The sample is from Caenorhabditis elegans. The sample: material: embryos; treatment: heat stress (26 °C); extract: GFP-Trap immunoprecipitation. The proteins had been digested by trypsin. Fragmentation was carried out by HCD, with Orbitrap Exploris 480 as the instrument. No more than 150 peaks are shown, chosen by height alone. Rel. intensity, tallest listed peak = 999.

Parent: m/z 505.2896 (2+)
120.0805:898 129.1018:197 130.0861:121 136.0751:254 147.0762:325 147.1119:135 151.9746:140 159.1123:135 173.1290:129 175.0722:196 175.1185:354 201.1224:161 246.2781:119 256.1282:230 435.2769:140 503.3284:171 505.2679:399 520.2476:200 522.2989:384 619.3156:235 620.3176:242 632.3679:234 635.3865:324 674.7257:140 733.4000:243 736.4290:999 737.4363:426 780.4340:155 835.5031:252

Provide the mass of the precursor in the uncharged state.
Result 1008.565 Da; calc: (m/z − 1.00728) × 2.

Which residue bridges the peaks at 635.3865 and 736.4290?
With a residue mass of 101.0477, threonine (T) matches the gap of 101.0425.

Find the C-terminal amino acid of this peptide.
R (arginine).

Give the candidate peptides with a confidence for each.
SSVTLSLFR (99%)

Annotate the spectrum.
y1 at 175.1185, y3 at 435.2769, y4 at 522.2989, y5 at 635.3865, y6 at 736.4290, y7 at 835.5031, b2 at 175.0722, b3-H2O at 256.1282, a2 at 147.0762, VT-CO internal at 173.1290, VT internal at 201.1224, immonium F at 120.0805, y6 iso1 at 737.4363

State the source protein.
Multidrug resistance-associated protein 1 (mrp-4, G5EFP3), residues 1375 to 1383.

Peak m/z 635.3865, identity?
Peak at m/z 635.3865, assigned y5: the last 5 residues (LSLFR), charge 1+.

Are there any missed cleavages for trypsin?
It has none.

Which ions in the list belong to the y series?
y1, y3, y4, y5, y6 and y7.